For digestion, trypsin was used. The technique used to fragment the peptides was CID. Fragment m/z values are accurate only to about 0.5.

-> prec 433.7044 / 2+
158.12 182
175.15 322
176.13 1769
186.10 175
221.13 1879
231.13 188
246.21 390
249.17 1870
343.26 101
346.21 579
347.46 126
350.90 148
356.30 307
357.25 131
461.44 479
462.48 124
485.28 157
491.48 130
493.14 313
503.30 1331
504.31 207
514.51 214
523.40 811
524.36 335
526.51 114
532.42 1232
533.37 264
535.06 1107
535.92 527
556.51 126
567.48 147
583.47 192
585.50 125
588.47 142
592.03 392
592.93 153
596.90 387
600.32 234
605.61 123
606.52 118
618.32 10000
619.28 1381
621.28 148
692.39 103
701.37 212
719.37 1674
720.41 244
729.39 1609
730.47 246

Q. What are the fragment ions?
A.
  175.15 y1
  246.21 y2
  503.30 y4
  618.32 y5
  719.37 y6
  249.17 b2
  493.14 b4
  356.30 y3-H2O
  600.32 y5-H2O
  701.37 y6-H2O
  346.21 b3-H2O
  221.13 a2
  504.31 y4 M+1
  619.28 y5 M+1
  720.41 y6 M+1

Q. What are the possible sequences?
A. FTDEQAR
Posterior probability: 99%

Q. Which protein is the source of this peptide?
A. Xaa-Pro aminopeptidase (B9G79_17310, A0A1Z3NCK7, Bdellovibrio bacteriovorus), residues 283 to 289 (shared; other genes: 2).